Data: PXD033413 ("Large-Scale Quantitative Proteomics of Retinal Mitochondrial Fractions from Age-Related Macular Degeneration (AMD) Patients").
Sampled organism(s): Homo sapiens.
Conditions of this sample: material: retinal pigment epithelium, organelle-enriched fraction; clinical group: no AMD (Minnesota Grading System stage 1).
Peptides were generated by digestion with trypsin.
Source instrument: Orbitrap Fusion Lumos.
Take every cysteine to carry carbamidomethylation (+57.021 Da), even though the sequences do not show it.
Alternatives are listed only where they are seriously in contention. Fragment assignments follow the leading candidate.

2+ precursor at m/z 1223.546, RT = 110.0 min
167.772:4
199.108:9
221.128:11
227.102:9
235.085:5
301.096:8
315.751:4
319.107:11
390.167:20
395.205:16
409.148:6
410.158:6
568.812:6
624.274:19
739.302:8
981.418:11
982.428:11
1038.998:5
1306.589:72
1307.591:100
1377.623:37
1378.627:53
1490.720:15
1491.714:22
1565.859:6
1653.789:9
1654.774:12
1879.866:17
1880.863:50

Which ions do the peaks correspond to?
395.21 is y3 +YGR, 624.27 is y5 +ND, 739.30 is y6 +D, 981.42 is y8 +LE, 1306.59 is y11 +PEV, 1377.62 is y12 +A, 1490.72 is y13 +L, 1653.79 is y14 +Y, 1879.87 is y16 +PE, 409.15 is b3 +TFC, 221.13 is a2, 301.10 is internal CGT-H2O, 319.11 is internal CGT, 390.17 is internal PEY, 982.43 is y8 isotope, 1307.59 is y11 isotope, 1378.63 is y12 isotope, 1491.71 is y13 isotope

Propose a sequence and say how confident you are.
TFCGTPEYLAPEVLEDNDYGR
Conf.: very strong, 99%